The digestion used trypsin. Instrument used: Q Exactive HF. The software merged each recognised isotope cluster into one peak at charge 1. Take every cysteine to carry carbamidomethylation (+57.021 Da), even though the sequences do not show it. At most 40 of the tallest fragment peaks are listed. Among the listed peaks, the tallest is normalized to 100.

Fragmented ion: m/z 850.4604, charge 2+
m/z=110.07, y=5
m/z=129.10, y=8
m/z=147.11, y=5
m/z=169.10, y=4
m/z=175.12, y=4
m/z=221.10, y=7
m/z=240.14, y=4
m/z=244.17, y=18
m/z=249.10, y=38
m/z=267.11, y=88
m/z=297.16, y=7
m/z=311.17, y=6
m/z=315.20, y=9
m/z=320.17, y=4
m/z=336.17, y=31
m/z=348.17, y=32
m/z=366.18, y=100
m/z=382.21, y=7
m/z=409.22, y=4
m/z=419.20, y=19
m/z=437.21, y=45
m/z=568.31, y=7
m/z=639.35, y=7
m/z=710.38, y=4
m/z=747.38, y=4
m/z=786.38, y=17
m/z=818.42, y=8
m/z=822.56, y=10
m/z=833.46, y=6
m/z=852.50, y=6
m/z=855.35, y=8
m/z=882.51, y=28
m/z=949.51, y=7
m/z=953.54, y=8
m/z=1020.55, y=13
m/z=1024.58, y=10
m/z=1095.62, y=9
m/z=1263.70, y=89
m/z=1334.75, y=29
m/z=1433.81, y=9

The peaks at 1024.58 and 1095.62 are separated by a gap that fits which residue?
Spacing 71.04 -> alanine (A), residue mass 71.04.

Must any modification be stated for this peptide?
No, none to report.

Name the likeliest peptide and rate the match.
EHVAPAAAAPAQTAVAPK
Estimated confidence: firm, 99%

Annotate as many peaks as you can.
110.07	imm H
129.10	y1-H2O+
147.11	y1+
169.10	internal AP
240.14	internal APA
244.17	y2+
249.10	b2-H2O+
267.11	b2+
297.16	internal PAQ
311.17	internal APAA
315.20	y3+
348.17	b3-H2O+
366.18	b3+
382.21	internal PAAAA
409.22	a4+
419.20	b4-H2O+
437.21	b4+
568.31	internal PAQTAV
747.38	b8+
818.42	b9+
882.51	y9+
953.54	y10+
1024.58	y11+
1095.62	y12+
1263.70	y14+
1334.75	y15+
1433.81	y16+

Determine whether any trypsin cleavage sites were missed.
There are none.